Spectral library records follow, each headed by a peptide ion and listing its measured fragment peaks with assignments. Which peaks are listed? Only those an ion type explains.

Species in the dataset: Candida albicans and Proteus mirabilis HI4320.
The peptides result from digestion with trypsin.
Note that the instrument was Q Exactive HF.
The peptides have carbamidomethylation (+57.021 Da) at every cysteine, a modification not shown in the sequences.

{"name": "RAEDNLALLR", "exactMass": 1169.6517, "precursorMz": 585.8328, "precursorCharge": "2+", "data": [[175.119, 1000, "y(1)"], [472.215, 346, "b(4)"], [699.454, 295, "y(6)"], [770.379, 237, "b(7)"], [158.093, 214, "y(1)-NH3"], [883.454, 188, "b(8)"], [271.177, 157, "y(2)-NH3"], [1014.568, 144, "y(9)"], [968.548, 131, "a(9)"], [299.171, 130, "int. NLA"], [455.190, 126, "b(4)-NH3"], [753.355, 123, "b(7)-NH3"], [699.336, 115, "b(6)"], [577.822, 115, "precursor-NH3^2 isotope"], [577.324, 111, "precursor-NH3^2"], [855.466, 107, "a(8)"], [157.109, 100, "y(1)-H2O"], [199.180, 92, "int. LL-CO"], [943.515, 91, "y(8)"], [228.134, 85, "int. NL"], [227.176, 83, "int. LL"], [814.479, 81, "y(7)"], [288.203, 79, "y(2)"], [569.234, 77, "b(5)-NH3"], [472.329, 75, "y(4)"], [682.313, 70, "b(6)-NH3"], [185.129, 69, "int. LA"], [157.133, 68, "int. LA-CO"], [384.262, 67, "y(3)-NH3"], [866.438, 66, "b(8)-NH3"], [357.188, 65, "b(3)"], [996.553, 63, "b(9)"], [671.349, 55, "a(6)"], [211.119, 53, "b(2)-NH3"]]}
ID confidence: very high